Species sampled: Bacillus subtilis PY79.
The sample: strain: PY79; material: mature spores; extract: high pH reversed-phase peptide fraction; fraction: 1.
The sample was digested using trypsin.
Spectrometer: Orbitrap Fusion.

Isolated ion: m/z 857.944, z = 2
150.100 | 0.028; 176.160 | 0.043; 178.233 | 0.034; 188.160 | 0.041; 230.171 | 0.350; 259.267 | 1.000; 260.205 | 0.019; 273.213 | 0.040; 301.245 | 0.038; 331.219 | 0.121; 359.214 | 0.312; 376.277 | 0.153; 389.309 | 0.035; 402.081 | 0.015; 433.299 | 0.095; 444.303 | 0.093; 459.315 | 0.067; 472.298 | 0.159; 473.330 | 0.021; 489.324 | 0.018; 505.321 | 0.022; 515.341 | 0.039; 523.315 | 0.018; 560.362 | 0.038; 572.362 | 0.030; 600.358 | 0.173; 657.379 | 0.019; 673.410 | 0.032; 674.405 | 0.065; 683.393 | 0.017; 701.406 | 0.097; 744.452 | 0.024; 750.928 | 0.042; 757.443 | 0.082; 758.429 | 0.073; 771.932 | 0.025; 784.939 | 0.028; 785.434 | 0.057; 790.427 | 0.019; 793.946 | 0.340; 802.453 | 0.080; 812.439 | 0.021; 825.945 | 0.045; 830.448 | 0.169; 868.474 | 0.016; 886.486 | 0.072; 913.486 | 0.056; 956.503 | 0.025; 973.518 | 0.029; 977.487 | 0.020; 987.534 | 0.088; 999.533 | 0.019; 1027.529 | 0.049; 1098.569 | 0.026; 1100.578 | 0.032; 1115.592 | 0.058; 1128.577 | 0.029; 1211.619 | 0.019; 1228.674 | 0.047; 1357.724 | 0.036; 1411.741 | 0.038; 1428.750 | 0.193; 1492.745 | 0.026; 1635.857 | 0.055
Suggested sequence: (+229.16)-EIQTEM(+15.99)NTM(+15.99)K(+229.16)
Certainty: 99%
Monoisotopic mass: 1713.8683 Da
Matched intensity: 42%
Bond coverage: 8 of 9
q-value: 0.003
Protein: Probable spore germination protein GerPC (gerPC, O06719)
Residues: 33-42
Neutral mass: 1713.873 Da
Order taken from the database: N7-T8
Interpreted peaks: intact tag at 230.171; a(1) at 331.219; b(1) at 359.214; y(1) at 376.277; a(2) at 444.303; y(2)-CH4SO at 459.315; b(2) at 472.298; y(2) at 523.315; y(3)-CH4SO at 560.362; a(3) at 572.362; b(3) at 600.358; a(4) at 673.410; y(4)-CH4SO at 674.405; b(4)-H2O at 683.393; b(4) at 701.406; a(5) at 802.453; b(5)-H2O at 812.439; precursor-CH4SO^2 at 825.945; b(5) at 830.448; b(6)-CH4SO at 913.486; b(6) at 977.487; b(7)-CH4SO at 1027.529; b(8)-CH4SO at 1128.577